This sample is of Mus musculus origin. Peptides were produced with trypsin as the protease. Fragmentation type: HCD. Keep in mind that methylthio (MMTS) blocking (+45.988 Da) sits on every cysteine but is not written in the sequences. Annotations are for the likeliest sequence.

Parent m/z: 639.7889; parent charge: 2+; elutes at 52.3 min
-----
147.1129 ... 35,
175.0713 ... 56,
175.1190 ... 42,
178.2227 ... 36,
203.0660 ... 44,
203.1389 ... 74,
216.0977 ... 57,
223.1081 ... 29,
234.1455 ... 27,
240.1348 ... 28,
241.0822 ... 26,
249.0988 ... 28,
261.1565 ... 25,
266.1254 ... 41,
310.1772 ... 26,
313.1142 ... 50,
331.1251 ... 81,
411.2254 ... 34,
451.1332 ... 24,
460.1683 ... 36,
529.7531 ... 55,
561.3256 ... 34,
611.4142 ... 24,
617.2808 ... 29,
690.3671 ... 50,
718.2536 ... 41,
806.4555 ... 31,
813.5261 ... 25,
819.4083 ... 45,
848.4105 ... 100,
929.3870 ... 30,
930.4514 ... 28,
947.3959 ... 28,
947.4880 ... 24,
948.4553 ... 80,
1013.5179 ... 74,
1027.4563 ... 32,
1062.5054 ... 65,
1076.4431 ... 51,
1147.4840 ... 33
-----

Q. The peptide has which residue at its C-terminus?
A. Leucine or isoleucine [L/I].

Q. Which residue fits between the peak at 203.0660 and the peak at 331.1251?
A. The gap amounts to 128.0591; the matching residue is glutamine (Q) at residue mass 128.0586.

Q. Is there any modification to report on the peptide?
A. Nope.

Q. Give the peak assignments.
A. 203.1389 y2 | 561.3256 y5 | 690.3671 y6 | 819.4083 y7 | 948.4553 y8 | 203.0660 b2 | 331.1251 b3 | 460.1683 b4 | 718.2536 b6 | 947.3959 b8 | 1076.4431 b9 | 1147.4840 b10 | 930.4514 y8-H2O | 529.7531 y9-H2O++ | 313.1142 b3-H2O | 929.3870 b8-H2O | 175.0713 a2 | 216.0977 SQ internal

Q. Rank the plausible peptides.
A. DSQEEEKTEAL
Match probability: 99%

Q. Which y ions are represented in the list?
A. y2, y5, y6, y7 and y8.

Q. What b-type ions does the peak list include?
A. b2, b3, b4, b6, b8, b9 and b10.